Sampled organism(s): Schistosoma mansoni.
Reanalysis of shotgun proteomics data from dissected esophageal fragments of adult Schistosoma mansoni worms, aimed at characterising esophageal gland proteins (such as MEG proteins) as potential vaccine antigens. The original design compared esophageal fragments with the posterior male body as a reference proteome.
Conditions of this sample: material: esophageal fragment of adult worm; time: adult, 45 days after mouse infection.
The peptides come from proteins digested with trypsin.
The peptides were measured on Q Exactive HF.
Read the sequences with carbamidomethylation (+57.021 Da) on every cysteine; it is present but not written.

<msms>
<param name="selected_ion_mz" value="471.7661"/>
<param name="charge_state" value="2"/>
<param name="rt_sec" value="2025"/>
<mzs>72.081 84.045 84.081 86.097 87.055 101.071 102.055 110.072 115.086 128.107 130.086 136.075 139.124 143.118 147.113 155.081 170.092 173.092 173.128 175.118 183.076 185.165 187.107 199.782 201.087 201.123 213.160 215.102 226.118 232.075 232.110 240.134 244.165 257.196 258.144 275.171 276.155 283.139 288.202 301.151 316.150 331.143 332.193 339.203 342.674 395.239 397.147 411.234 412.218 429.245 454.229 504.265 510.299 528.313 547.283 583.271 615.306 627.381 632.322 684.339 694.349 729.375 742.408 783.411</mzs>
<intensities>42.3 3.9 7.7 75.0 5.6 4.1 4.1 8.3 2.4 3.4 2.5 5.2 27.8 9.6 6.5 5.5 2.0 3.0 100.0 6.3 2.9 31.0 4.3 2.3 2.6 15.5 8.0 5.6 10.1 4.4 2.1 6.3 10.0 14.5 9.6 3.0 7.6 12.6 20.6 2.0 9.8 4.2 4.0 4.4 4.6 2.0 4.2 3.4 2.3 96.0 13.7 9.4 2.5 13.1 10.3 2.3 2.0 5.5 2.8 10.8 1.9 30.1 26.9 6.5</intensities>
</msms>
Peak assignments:
147.11 → y1
275.17 → y2
332.19 → y3
429.25 → y4
528.31 → y5
627.38 → y6
742.41 → y7
201.12 → b2
316.15 → b3
130.09 → y1-NH3
258.14 → y2-NH3
411.23 → y4-H2O
412.22 → y4-NH3
173.13 → a2
155.08 → internal PG
187.11 → internal DV-CO
215.10 → internal DV
283.14 → internal PGQ
72.08 → immonium V
84.05 → immonium Q-NH3
84.08 → immonium K-NH3
86.10 → immonium L/I
101.07 → immonium Q
Match: SIDVVPGQK 0.99
Modifications: none; Monoisotopic mass: 941.5182 Da; Error: -0.6 ppm; Matched intensity: 59%; Bond coverage: 7 of 8; Protein: NADH dehydrogenase [ubiquinone] 1 alpha subcomplex subunit 7 (C4Q2F9); Location: 96-104; Protein's organism: Schistosoma mansoni; Order taken from the database: S1-I2